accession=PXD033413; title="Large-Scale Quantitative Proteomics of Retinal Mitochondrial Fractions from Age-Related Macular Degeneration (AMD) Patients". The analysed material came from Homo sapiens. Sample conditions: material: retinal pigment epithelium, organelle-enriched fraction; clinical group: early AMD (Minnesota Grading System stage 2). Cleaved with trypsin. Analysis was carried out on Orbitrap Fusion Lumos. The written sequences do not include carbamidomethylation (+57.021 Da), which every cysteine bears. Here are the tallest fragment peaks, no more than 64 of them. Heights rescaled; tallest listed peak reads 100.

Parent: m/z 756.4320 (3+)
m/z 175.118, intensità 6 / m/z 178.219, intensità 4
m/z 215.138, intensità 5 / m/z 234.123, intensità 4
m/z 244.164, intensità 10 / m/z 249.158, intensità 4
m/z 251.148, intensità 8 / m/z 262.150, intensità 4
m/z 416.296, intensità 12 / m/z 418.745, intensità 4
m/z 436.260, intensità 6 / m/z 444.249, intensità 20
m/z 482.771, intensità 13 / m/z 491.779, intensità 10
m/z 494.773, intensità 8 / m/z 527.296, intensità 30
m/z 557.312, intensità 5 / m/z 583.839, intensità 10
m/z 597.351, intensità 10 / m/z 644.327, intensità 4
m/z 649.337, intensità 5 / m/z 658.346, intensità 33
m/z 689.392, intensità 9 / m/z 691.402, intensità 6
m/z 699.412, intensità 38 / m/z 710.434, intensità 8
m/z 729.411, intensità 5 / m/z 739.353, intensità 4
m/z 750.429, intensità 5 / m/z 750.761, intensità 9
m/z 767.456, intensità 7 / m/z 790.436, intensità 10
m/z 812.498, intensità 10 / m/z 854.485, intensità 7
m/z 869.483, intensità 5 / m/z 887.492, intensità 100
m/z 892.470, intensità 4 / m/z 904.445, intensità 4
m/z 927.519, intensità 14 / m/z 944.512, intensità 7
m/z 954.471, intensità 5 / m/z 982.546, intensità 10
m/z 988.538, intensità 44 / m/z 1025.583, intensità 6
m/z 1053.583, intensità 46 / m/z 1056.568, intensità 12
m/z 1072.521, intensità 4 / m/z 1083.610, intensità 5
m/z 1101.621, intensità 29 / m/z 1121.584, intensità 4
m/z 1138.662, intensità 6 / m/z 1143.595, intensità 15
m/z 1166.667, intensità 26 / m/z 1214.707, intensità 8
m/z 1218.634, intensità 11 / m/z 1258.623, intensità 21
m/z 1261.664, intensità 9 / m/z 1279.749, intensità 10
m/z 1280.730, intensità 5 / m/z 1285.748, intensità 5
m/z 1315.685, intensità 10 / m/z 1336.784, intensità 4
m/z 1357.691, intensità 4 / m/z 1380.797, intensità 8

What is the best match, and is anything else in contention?
RPLMVLGSQALLTPTSADKLR [confident]

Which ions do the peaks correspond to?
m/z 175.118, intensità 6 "y1" / m/z 178.219, intensità 4 "n/a"
m/z 215.138, intensità 5 "LT internal" / m/z 234.123, intensità 4 "n/a"
m/z 244.164, intensità 10 "n/a" / m/z 249.158, intensità 4 "n/a"
m/z 251.148, intensità 8 "n/a" / m/z 262.150, intensità 4 "n/a"
m/z 416.296, intensità 12 "y3" / m/z 418.745, intensità 4 "b8-H2O^2"
m/z 436.260, intensità 6 "n/a" / m/z 444.249, intensità 20 "y8^2"
m/z 482.771, intensità 13 "b9-H2O^2" / m/z 491.779, intensità 10 "b9^2"
m/z 494.773, intensità 8 "y9^2" / m/z 527.296, intensità 30 "b10^2"
m/z 557.312, intensità 5 "n/a" / m/z 583.839, intensità 10 "b11^2"
m/z 597.351, intensità 10 "b5" / m/z 644.327, intensità 4 "n/a"
m/z 649.337, intensità 5 "n/a" / m/z 658.346, intensità 33 "n/a"
m/z 689.392, intensità 9 "y6" / m/z 691.402, intensità 6 "n/a"
m/z 699.412, intensità 38 "n/a" / m/z 710.434, intensità 8 "b6"
m/z 729.411, intensità 5 "n/a" / m/z 739.353, intensità 4 "n/a"
m/z 750.429, intensità 5 "parent-H2O^3" / m/z 750.761, intensità 9 "parent-NH3^3"
m/z 767.456, intensità 7 "b7" / m/z 790.436, intensità 10 "y7"
m/z 812.498, intensità 10 "n/a" / m/z 854.485, intensità 7 "b8"
m/z 869.483, intensità 5 "y8-H2O" / m/z 887.492, intensità 100 "y8"
m/z 892.470, intensità 4 "n/a" / m/z 904.445, intensità 4 "n/a"
m/z 927.519, intensità 14 "n/a" / m/z 944.512, intensità 7 "n/a"
m/z 954.471, intensità 5 "n/a" / m/z 982.546, intensità 10 "b9"
m/z 988.538, intensità 44 "y9" / m/z 1025.583, intensità 6 "a10"
m/z 1053.583, intensità 46 "b10" / m/z 1056.568, intensità 12 "n/a"
m/z 1072.521, intensità 4 "n/a" / m/z 1083.610, intensità 5 "y10-H2O"
m/z 1101.621, intensità 29 "y10" / m/z 1121.584, intensità 4 "n/a"
m/z 1138.662, intensità 6 "n/a" / m/z 1143.595, intensità 15 "n/a"
m/z 1166.667, intensità 26 "b11" / m/z 1214.707, intensità 8 "y11"
m/z 1218.634, intensità 11 "n/a" / m/z 1258.623, intensità 21 "n/a"
m/z 1261.664, intensità 9 "n/a" / m/z 1279.749, intensità 10 "b12"
m/z 1280.730, intensità 5 "n/a" / m/z 1285.748, intensità 5 "y12"
m/z 1315.685, intensità 10 "n/a" / m/z 1336.784, intensità 4 "n/a"
m/z 1357.691, intensità 4 "n/a" / m/z 1380.797, intensità 8 "b13"
Probably co-isolated: LYTEGYQVPPGATYTAIEAPK, 3+, precursor 757.05. Ions: y2 244.164, y7 729.411, y8 892.470, y11 1121.584, y12 1218.634, y13 1315.685